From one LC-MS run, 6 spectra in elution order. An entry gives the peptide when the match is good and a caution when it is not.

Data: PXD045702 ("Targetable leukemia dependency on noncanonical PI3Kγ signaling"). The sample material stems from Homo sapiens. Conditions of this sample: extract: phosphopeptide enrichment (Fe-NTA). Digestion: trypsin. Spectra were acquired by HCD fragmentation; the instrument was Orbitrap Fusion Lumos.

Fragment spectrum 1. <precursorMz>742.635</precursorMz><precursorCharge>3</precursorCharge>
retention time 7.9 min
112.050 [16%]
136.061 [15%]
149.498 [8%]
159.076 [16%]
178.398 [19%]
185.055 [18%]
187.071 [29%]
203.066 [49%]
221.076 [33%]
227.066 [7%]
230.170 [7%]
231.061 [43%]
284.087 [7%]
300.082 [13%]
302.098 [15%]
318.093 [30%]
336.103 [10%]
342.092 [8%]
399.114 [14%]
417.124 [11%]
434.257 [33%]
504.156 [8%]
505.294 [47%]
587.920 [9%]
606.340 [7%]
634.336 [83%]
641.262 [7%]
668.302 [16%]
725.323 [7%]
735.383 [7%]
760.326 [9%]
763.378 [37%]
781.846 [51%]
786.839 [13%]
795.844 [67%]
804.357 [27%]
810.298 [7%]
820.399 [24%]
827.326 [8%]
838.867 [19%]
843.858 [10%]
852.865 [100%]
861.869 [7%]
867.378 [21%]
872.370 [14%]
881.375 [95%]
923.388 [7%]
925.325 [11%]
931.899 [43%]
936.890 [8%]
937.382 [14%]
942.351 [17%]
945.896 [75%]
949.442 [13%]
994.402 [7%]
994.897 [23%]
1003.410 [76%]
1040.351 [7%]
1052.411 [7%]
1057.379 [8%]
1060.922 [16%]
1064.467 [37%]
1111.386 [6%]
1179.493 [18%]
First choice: (+304.21)-EAEEGEDDRDS(-18.01)ANGEDDS (prob. 85%)
Monoisotopic mass: 2224.8801 Da
Cleavages seen: 16 of 17
Matched peaks:
112.050 [16%] n/a
136.061 [15%] n/a
149.498 [8%] n/a
159.076 [16%] int EG-CO
178.398 [19%] n/a
185.055 [18%] int DS(-18.01)
187.071 [29%] int EG
203.066 [49%] y_2-H2O
221.076 [33%] y_2
227.066 [7%] n/a
230.170 [7%] n/a
231.061 [43%] int DD
284.087 [7%] int GED-H2O
300.082 [13%] n/a
302.098 [15%] int GED
318.093 [30%] y_3-H2O
336.103 [10%] y_3
342.092 [8%] n/a
399.114 [14%] n/a
417.124 [11%] int GEDD
434.257 [33%] b_1
504.156 [8%] y_5-H2O
505.294 [47%] b_2
587.920 [9%] n/a
606.340 [7%] a_3
634.336 [83%] b_3
641.262 [7%] n/a
668.302 [16%] b_9^2
725.323 [7%] n/a
735.383 [7%] a_4
760.326 [9%] b_11^2
763.378 [37%] b_4
781.846 [51%] n/a
786.839 [13%] b_12-H2O^2
795.844 [67%] b_12^2
804.357 [27%] n/a
810.298 [7%] n/a
820.399 [24%] b_5
827.326 [8%] n/a
838.867 [19%] n/a
843.858 [10%] b_13-H2O^2
852.865 [100%] b_13^2
861.869 [7%] n/a
867.378 [21%] n/a
872.370 [14%] b_14-H2O^2
881.375 [95%] b_14^2
923.388 [7%] n/a
925.325 [11%] n/a
931.899 [43%] n/a
936.890 [8%] b_15-H2O^2
937.382 [14%] b_15-NH3^2
942.351 [17%] n/a
945.896 [75%] b_15^2
949.442 [13%] b_6
994.402 [7%] b_16-H2O^2
994.897 [23%] b_16-NH3^2
1003.410 [76%] b_16^2
1040.351 [7%] n/a
1052.411 [7%] b_17-NH3^2
1057.379 [8%] n/a
1060.922 [16%] b_17^2
1064.467 [37%] b_7
1111.386 [6%] n/a
1179.493 [18%] b_8

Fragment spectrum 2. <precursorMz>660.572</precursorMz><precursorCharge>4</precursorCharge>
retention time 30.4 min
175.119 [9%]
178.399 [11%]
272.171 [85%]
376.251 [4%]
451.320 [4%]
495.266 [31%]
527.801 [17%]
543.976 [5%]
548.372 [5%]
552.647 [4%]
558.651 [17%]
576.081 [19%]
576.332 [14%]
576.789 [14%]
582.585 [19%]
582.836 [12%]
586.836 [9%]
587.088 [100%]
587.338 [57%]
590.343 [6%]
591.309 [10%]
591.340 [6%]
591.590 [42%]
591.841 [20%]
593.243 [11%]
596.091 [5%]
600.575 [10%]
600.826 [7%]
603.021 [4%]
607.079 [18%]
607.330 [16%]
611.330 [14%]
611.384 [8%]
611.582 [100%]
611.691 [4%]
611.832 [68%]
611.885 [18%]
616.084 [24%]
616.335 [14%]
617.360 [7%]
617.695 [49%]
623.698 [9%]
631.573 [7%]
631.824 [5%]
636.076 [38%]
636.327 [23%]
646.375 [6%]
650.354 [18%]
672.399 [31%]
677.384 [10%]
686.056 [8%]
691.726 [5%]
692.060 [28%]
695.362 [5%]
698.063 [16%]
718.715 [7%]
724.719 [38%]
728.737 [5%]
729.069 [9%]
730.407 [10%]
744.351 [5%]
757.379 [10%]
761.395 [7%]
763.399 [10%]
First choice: (+304.21)-AGLGS(+79.97)PERPPK(+304.21)TS(+79.97)PGS(+79.97)PR (prob. 75%); or (+304.21)-AGLGS(+79.97)PERPPK(+304.21)T(+79.97)SPGS(+79.97)PR (prob. 10%)
Matched peaks (best match):
175.119 [9%] y_1
178.399 [11%] n/a
272.171 [85%] y_2
376.251 [4%] b_1
451.320 [4%] n/a
495.266 [31%] y_5-H3PO4
527.801 [17%] b_8-H3PO4^2
543.976 [5%] n/a
548.372 [5%] n/a
552.647 [4%] n/a
558.651 [17%] n/a
576.081 [19%] n/a
576.332 [14%] b_9-H3PO4^2
576.789 [14%] b_8^2
582.585 [19%] n/a
582.836 [12%] n/a
586.836 [9%] n/a
587.088 [100%] n/a
587.338 [57%] n/a
590.343 [6%] n/a
591.309 [10%] n/a
591.340 [6%] n/a
591.590 [42%] n/a
591.841 [20%] n/a
593.243 [11%] y_5
596.091 [5%] n/a
600.575 [10%] n/a
600.826 [7%] n/a
603.021 [4%] n/a
607.079 [18%] n/a
607.330 [16%] n/a
611.330 [14%] n/a
611.384 [8%] n/a
611.582 [100%] n/a
611.691 [4%] n/a
611.832 [68%] n/a
611.885 [18%] n/a
616.084 [24%] n/a
616.335 [14%] n/a
617.360 [7%] n/a
617.695 [49%] n/a
623.698 [9%] n/a
631.573 [7%] n/a
631.824 [5%] n/a
636.076 [38%] p-H3PO4^4
636.327 [23%] p-H3PO4^4 iso1
646.375 [6%] n/a
650.354 [18%] n/a
672.399 [31%] b_5-H3PO4
677.384 [10%] n/a
686.056 [8%] n/a
691.726 [5%] n/a
692.060 [28%] n/a
695.362 [5%] y_10-H3PO4^2
698.063 [16%] n/a
718.715 [7%] n/a
724.719 [38%] n/a
728.737 [5%] n/a
729.069 [9%] n/a
730.407 [10%] n/a
744.351 [5%] y_10^2
757.379 [10%] n/a
761.395 [7%] n/a
763.399 [10%] n/a

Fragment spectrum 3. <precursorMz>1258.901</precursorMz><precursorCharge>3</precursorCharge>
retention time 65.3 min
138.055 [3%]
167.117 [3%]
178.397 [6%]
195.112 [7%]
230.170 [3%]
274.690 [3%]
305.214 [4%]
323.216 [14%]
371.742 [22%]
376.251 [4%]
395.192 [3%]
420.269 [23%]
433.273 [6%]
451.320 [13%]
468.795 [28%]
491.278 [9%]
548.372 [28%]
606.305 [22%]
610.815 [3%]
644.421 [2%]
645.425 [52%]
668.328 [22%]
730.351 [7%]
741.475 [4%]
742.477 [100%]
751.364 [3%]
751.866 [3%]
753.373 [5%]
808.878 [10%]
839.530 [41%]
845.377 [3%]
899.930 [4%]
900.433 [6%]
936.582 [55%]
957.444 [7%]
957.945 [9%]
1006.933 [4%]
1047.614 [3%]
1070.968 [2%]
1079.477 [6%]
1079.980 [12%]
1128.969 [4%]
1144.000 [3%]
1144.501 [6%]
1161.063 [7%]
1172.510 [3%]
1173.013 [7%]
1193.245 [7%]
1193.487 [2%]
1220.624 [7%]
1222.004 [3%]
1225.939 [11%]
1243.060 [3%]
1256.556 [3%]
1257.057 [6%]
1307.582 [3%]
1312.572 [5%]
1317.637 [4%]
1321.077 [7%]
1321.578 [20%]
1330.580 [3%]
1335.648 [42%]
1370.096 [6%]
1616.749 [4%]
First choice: (+304.21)-ADDFPVRDDPS(+79.97)DVT(+79.97)DEDEGPAEPPPPPK(+304.21) as its M+2 isotope (prob. 99%)
Monoisotopic mass: 3771.6727 Da
Cleavages seen: 12 of 27
Matched peaks:
138.055 [3%] n/a
167.117 [3%] int PP-CO
178.397 [6%] n/a
195.112 [7%] int PP
230.170 [3%] n/a
274.690 [3%] y_2^2
305.214 [4%] whole tag
323.216 [14%] y_3^2
371.742 [22%] y_4^2
376.251 [4%] b_1
395.192 [3%] int PAEP
420.269 [23%] y_5^2
433.273 [6%] n/a
451.320 [13%] y_1
468.795 [28%] y_6^2
491.278 [9%] b_2
548.372 [28%] y_2
606.305 [22%] b_3
610.815 [3%] b_8^2
644.421 [2%] n/a
645.425 [52%] y_3
668.328 [22%] b_9^2
730.351 [7%] n/a
741.475 [4%] n/a
742.477 [100%] y_4
751.364 [3%] b_11-H3PO4^2
751.866 [3%] b_11-H3PO4^2 iso1
753.373 [5%] b_4
808.878 [10%] b_12-H3PO4^2
839.530 [41%] y_5
845.377 [3%] n/a
899.930 [4%] n/a
900.433 [6%] n/a
936.582 [55%] y_6
957.444 [7%] n/a
957.945 [9%] n/a
1006.933 [4%] n/a
1047.614 [3%] y_7-H2O
1070.968 [2%] n/a
1079.477 [6%] n/a
1079.980 [12%] n/a
1128.969 [4%] n/a
1144.000 [3%] n/a
1144.501 [6%] n/a
1161.063 [7%] n/a
1172.510 [3%] n/a
1173.013 [7%] n/a
1193.245 [7%] n/a
1193.487 [2%] n/a
1220.624 [7%] b_8
1222.004 [3%] n/a
1225.939 [11%] n/a
1243.060 [3%] n/a
1256.556 [3%] n/a
1257.057 [6%] n/a
1307.582 [3%] n/a
1312.572 [5%] n/a
1317.637 [4%] b_9-H2O
1321.077 [7%] n/a
1321.578 [20%] n/a
1330.580 [3%] n/a
1335.648 [42%] b_9
1370.096 [6%] n/a
1616.749 [4%] b_12-H3PO4

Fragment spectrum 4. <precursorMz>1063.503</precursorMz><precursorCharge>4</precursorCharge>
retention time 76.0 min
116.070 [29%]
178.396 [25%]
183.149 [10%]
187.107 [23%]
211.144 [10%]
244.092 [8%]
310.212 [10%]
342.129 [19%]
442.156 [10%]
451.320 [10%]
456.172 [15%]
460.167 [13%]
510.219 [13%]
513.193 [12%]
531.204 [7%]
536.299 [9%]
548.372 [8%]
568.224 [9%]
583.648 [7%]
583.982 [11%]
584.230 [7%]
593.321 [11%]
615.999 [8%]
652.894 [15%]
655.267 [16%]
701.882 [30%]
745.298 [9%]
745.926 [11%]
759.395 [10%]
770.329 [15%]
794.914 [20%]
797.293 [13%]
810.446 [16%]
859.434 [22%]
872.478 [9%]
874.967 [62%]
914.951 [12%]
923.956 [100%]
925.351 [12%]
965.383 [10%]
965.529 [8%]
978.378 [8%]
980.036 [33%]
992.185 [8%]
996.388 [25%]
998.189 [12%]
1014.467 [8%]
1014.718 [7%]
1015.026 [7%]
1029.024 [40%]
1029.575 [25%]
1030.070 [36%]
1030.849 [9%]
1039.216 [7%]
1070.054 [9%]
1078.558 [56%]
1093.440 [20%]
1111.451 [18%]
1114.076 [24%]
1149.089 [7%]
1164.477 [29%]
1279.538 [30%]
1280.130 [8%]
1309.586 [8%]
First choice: (+304.21)-SGSGPS(+79.97)LK(+304.21)GEEEPLVASEDGAVDAPAPDEPEGGDGAAP as its M+1 isotope (prob. 90%)
Monoisotopic mass: 4248.9721 Da
Cleavages seen: 14 of 37
Matched peaks:
116.070 [29%] y_1
178.396 [25%] n/a
183.149 [10%] int PL-CO
187.107 [23%] y_2
211.144 [10%] int PL
244.092 [8%] int DGA
310.212 [10%] int PLV
342.129 [19%] int PDE
442.156 [10%] n/a
451.320 [10%] n/a
456.172 [15%] int PEGGD
460.167 [13%] n/a
510.219 [13%] int PAPDE
513.193 [12%] int PEGGDG
531.204 [7%] n/a
536.299 [9%] b_3
548.372 [8%] n/a
568.224 [9%] int PDEPE
583.648 [7%] n/a
583.982 [11%] n/a
584.230 [7%] n/a
593.321 [11%] b_4
615.999 [8%] n/a
652.894 [15%] b_8-H3PO4^2
655.267 [16%] y_8-H2O
701.882 [30%] b_8^2
745.298 [9%] n/a
745.926 [11%] b_10-H3PO4^2
759.395 [10%] b_6-H3PO4
770.329 [15%] y_9
794.914 [20%] b_10^2
797.293 [13%] n/a
810.446 [16%] b_11-H3PO4^2
859.434 [22%] b_11^2
872.478 [9%] b_7-H3PO4
874.967 [62%] b_12-H3PO4^2
914.951 [12%] b_12-H2O^2
923.956 [100%] b_12^2
925.351 [12%] n/a
965.383 [10%] n/a
965.529 [8%] n/a
978.378 [8%] n/a
980.036 [33%] b_14-H3PO4^2
992.185 [8%] n/a
996.388 [25%] y_11-H2O
998.189 [12%] n/a
1014.467 [8%] n/a
1014.718 [7%] n/a
1015.026 [7%] n/a
1029.024 [40%] b_14^2
1029.575 [25%] b_15-H3PO4^2
1030.070 [36%] b_15-H3PO4^2 iso1
1030.849 [9%] n/a
1039.216 [7%] n/a
1070.054 [9%] b_15-NH3^2
1078.558 [56%] b_15^2
1093.440 [20%] y_12-H2O
1111.451 [18%] y_12
1114.076 [24%] b_16^2
1149.089 [7%] b_17-NH3^2
1164.477 [29%] y_13-H2O
1279.538 [30%] y_14
1280.130 [8%] n/a
1309.586 [8%] n/a

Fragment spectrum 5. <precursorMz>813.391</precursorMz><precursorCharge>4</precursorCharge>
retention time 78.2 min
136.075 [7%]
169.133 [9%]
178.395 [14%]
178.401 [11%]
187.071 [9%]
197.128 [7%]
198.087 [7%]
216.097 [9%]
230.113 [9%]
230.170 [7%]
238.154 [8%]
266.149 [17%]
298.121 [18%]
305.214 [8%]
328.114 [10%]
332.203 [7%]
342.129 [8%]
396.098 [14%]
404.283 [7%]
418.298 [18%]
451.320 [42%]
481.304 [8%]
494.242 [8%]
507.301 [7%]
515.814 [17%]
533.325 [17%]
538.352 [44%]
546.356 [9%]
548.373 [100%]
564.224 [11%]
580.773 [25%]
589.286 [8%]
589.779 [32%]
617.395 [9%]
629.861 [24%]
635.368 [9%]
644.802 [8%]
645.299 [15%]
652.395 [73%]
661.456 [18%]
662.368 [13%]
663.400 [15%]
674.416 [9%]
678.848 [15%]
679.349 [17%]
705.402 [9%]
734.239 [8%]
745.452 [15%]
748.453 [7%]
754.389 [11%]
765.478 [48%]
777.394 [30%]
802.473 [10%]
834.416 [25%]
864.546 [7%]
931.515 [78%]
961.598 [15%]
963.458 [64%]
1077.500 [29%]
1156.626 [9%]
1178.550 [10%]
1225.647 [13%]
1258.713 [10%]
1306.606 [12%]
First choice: (+304.21)-IDEDGENTQIEDTEPMS(+79.97)PVLNSK(+304.21) as its M+1 isotope (prob. 99%)
Monoisotopic mass: 3248.5293 Da
Cleavages seen: 16 of 22
Matched peaks:
136.075 [7%] n/a
169.133 [9%] int PV-CO
178.395 [14%] n/a
178.401 [11%] n/a
187.071 [9%] int GE
197.128 [7%] int PV
198.087 [7%] int NT-H2O
216.097 [9%] int NT
230.113 [9%] int TQ
230.170 [7%] n/a
238.154 [8%] n/a
266.149 [17%] n/a
298.121 [18%] n/a
305.214 [8%] whole tag
328.114 [10%] n/a
332.203 [7%] n/a
342.129 [8%] n/a
396.098 [14%] int PMS(+79.97)
404.283 [7%] n/a
418.298 [18%] b_1
451.320 [42%] y_1
481.304 [8%] y_6^2
494.242 [8%] n/a
507.301 [7%] n/a
515.814 [17%] y_7-H3PO4^2
533.325 [17%] b_2
538.352 [44%] y_2
546.356 [9%] n/a
548.373 [100%] n/a
564.224 [11%] n/a
580.773 [25%] n/a
589.286 [8%] n/a
589.779 [32%] n/a
617.395 [9%] n/a
629.861 [24%] y_9-H3PO4^2
635.368 [9%] y_3-NH3
644.802 [8%] n/a
645.299 [15%] n/a
652.395 [73%] y_3
661.456 [18%] n/a
662.368 [13%] b_3
663.400 [15%] n/a
674.416 [9%] n/a
678.848 [15%] y_9^2
679.349 [17%] y_9^2 iso1
705.402 [9%] n/a
734.239 [8%] n/a
745.452 [15%] n/a
748.453 [7%] y_4-NH3
754.389 [11%] n/a
765.478 [48%] y_4
777.394 [30%] b_4
802.473 [10%] n/a
834.416 [25%] b_5
864.546 [7%] y_5
931.515 [78%] n/a
961.598 [15%] y_6
963.458 [64%] b_6
1077.500 [29%] b_7
1156.626 [9%] n/a
1178.550 [10%] b_8
1225.647 [13%] n/a
1258.713 [10%] y_9-H3PO4
1306.606 [12%] b_9

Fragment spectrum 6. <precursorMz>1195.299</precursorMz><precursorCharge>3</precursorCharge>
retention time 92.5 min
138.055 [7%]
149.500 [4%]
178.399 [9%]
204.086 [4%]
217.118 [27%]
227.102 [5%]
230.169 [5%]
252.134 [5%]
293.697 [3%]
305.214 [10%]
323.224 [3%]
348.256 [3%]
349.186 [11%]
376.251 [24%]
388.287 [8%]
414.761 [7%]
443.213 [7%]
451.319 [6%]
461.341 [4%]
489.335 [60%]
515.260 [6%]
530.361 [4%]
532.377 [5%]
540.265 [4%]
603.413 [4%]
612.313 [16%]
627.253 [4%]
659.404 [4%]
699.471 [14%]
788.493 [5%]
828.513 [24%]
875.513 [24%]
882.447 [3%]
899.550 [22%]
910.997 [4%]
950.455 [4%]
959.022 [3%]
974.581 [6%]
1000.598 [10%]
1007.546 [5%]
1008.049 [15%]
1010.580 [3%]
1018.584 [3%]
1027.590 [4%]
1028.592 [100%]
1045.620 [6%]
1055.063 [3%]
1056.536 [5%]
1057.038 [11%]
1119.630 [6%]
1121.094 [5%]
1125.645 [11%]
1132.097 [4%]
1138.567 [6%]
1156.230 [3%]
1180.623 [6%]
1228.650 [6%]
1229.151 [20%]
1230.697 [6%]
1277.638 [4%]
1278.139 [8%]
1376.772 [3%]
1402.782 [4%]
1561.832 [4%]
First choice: (+304.21)-ALPLEAEPPPGPPS(+79.97)PSVTTEGQAVK(+304.21)PEPT as its M+2 isotope (prob. 75%); or (+304.21)-ALPLEAEPPPGPPSPS(+79.97)VTTEGQAVK(+304.21)PEPT as its M+2 isotope (prob. 20%)
Matched peaks (best match):
138.055 [7%] n/a
149.500 [4%] n/a
178.399 [9%] n/a
204.086 [4%] n/a
217.118 [27%] y_2
227.102 [5%] int EP
230.169 [5%] n/a
252.134 [5%] int PPG
293.697 [3%] n/a
305.214 [10%] whole tag
323.224 [3%] n/a
348.256 [3%] a_1
349.186 [11%] int PPPG
376.251 [24%] b_1
388.287 [8%] n/a
414.761 [7%] n/a
443.213 [7%] y_4
451.319 [6%] n/a
461.341 [4%] a_2
489.335 [60%] b_2
515.260 [6%] n/a
530.361 [4%] int K(+304.21)P
532.377 [5%] int VK(+304.21)
540.265 [4%] int PLEAE
603.413 [4%] int AVK(+304.21)
612.313 [16%] n/a
627.253 [4%] n/a
659.404 [4%] int K(+304.21)PE
699.471 [14%] b_4
788.493 [5%] n/a
828.513 [24%] b_5
875.513 [24%] y_5
882.447 [3%] n/a
899.550 [22%] b_6
910.997 [4%] n/a
950.455 [4%] n/a
959.022 [3%] n/a
974.581 [6%] y_6
1000.598 [10%] a_7
1007.546 [5%] n/a
1008.049 [15%] n/a
1010.580 [3%] b_7-H2O
1018.584 [3%] n/a
1027.590 [4%] n/a
1028.592 [100%] b_7
1045.620 [6%] y_7
1055.063 [3%] n/a
1056.536 [5%] n/a
1057.038 [11%] n/a
1119.630 [6%] n/a
1121.094 [5%] n/a
1125.645 [11%] b_8
1132.097 [4%] n/a
1138.567 [6%] n/a
1156.230 [3%] n/a
1180.623 [6%] n/a
1228.650 [6%] y_22-H3PO4^2
1229.151 [20%] y_22-H3PO4^2 iso1
1230.697 [6%] y_9
1277.638 [4%] y_22^2
1278.139 [8%] y_22^2 iso1
1376.772 [3%] b_11
1402.782 [4%] n/a
1561.832 [4%] y_12